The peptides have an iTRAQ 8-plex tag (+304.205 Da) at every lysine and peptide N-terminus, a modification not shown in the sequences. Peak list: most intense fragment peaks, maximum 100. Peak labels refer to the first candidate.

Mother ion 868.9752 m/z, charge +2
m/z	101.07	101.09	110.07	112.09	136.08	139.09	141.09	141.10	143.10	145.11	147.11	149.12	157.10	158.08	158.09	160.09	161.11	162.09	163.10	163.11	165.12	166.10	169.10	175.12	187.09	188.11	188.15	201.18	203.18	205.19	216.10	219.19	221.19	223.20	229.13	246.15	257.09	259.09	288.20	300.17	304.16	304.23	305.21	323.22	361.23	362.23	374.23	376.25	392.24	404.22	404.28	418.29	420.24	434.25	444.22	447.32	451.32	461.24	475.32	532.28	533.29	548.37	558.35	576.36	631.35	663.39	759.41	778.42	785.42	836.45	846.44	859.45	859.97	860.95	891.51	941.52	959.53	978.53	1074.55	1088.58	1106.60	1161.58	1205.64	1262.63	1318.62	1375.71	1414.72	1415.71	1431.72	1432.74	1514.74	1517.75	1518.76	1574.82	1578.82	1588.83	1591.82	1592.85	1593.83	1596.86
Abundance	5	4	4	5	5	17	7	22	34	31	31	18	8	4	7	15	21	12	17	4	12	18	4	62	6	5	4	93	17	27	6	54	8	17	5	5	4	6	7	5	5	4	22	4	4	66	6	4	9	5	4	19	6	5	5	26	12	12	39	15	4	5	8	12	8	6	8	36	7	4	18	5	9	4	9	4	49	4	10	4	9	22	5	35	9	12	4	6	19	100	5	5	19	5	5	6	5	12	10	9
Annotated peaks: y(1) +R = 175.12; y(2) +A = 246.15; y(4) +SA = 404.22; y(5) +G = 461.24; y(6) +A = 532.28; y(7) +V = 631.35; y(8) +Q = 759.41; y(9) +S = 846.44; y(10) +L = 959.53; y(11) +D = 1074.55; y(12) +S = 1161.58; y(13) +T = 1262.63; y(14) +L = 1375.71; b(1) +G = 362.23; b(2) +L = 475.32; b(3) +T = 576.36; b(4) +S = 663.39; b(5) +D = 778.42; b(6) +L = 891.51; b(7) +S = 978.53; b(8) +Q = 1106.60; y(1)-NH3 = 158.09; y(2)-NH3 = 229.13; y(3)-NH3 = 300.17; y(5)-NH3 = 444.22; y(10)-H2O = 941.52; b(3)-H2O = 558.35; b(8)-H2O = 1088.58; a(2) = 447.32; a(3) = 548.37; precursor-H2O++ = 859.97; internal-AGS = 216.10; immonium Q = 101.07; immonium R-NH3 = 112.09; intact tag = 305.21
Top hit: GLTSDLSQVAGSAAR (0.99)
Molecular formula: C65[13C]7H125N22[15N]O26
Calculated mass: 1735.9371 Da
Precursor error: -0.7 ppm
Share of listed intensity explained: 39%
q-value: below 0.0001
Measured neutral mass: 1735.936 Da
Residues the ladder does not order: S12-A13

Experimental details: Organism of origin: Acanthochromis polyacanthus. Recorded for this sample: material: whole brain; time: juvenile, 5 weeks old; extract: protein, tryptic peptides, SCX fractionated; mixed channels: control and elevated CO2 (short-term, long-term, inter-generational) for sensitive and tolerant parental phenotypes. The enzyme used for digestion was trypsin. The data come from Q Exactive HF.